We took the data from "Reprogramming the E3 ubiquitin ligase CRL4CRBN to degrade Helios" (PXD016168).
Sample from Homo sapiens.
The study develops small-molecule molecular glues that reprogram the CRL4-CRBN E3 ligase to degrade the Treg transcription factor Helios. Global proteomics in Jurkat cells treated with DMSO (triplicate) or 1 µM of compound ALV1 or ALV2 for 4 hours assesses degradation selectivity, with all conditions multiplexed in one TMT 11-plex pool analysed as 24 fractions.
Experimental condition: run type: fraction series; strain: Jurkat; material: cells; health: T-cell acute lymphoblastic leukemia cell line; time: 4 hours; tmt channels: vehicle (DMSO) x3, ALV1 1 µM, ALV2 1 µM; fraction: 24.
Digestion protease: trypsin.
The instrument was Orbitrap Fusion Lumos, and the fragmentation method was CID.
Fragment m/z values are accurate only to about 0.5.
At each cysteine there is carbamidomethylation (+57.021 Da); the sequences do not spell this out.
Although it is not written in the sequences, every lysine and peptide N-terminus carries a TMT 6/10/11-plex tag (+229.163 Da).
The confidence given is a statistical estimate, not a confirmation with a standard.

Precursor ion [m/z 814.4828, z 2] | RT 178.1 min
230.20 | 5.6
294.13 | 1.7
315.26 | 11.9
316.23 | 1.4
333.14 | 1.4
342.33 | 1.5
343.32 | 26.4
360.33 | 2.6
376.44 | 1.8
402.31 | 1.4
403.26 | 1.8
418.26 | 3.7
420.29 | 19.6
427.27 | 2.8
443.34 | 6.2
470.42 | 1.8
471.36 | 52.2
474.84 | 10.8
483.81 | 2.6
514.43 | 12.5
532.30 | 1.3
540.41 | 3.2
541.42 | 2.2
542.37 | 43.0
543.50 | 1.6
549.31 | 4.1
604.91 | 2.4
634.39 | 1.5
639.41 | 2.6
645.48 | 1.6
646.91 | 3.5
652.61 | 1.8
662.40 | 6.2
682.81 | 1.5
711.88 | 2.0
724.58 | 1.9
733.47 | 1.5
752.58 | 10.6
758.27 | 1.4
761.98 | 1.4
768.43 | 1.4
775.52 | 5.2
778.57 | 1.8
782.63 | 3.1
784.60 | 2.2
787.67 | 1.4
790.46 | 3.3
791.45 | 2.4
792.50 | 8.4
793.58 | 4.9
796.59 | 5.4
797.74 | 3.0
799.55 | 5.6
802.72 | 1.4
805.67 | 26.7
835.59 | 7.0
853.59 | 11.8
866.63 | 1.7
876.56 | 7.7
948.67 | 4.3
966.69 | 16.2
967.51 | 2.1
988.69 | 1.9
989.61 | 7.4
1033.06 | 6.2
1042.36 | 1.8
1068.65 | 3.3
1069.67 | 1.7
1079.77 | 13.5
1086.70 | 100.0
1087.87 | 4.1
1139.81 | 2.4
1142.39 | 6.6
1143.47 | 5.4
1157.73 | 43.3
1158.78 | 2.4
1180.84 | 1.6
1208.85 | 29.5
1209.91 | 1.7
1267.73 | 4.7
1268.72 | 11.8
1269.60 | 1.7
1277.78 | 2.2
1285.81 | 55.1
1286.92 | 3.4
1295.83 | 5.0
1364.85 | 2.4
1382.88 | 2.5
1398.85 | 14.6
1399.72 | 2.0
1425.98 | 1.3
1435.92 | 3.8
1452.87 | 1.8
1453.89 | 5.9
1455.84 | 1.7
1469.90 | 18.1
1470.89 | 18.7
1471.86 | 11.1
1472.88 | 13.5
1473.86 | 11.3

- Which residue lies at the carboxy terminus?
  Arginine (R).

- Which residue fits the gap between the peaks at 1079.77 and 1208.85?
  A difference of 129.08 is observed; it matches glutamate (E), residue mass 129.04.

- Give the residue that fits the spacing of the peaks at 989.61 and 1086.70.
  For a gap of 97.09, the match is proline (P), with residue mass 97.05.

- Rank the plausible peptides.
  1. LQAPLTLLESSAR (firm)

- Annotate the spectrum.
  y10+ (1086.70); y12+ (1285.81); b2+ (471.36); y11+ (1157.73); b3+ (542.37); b9+ (1208.85); precursor-H2O++ (805.67); b1+ (343.32); y4+ (420.29); b7+ (966.69); b8+ (1079.77); a3+ (514.43); a1+ or y3-H2O+ (315.26); b6+ (853.59); y12-NH3+ (1268.72); b5+ (752.58); y8+ (876.56); y9+ (989.61); b6-H2O+ (835.59); a2+ (443.34); y6+ (662.40); b12+ (1453.89); y7+ (775.52); b10+ (1295.83); y12-H2O+ (1267.73); b7-H2O+ (948.67); y10+ iso1 (1087.87); y5+ (549.31); b12-H2O+ (1435.92); y12+ iso1 (1286.92); y10-H2O+ (1068.65); b4+ (639.41); b11+ (1382.88); y11+ iso1 (1158.78); b11-H2O+ (1364.85); y11-H2O+ (1139.81); b10-H2O+ (1277.78); b7+ iso1 (967.51); b9+ iso1 (1209.91); y12-NH3+ iso1 (1269.60); b3+ iso1 (543.50)

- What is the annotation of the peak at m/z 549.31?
  The signal at m/z 549.31 corresponds to y5+, namely the last 5 residues (ESSAR), charge 1+.

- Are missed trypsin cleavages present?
  None were missed.

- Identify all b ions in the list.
  b1, b2, b3, b4, b5, b6, b7, b8, b9, b10, b11 and b12.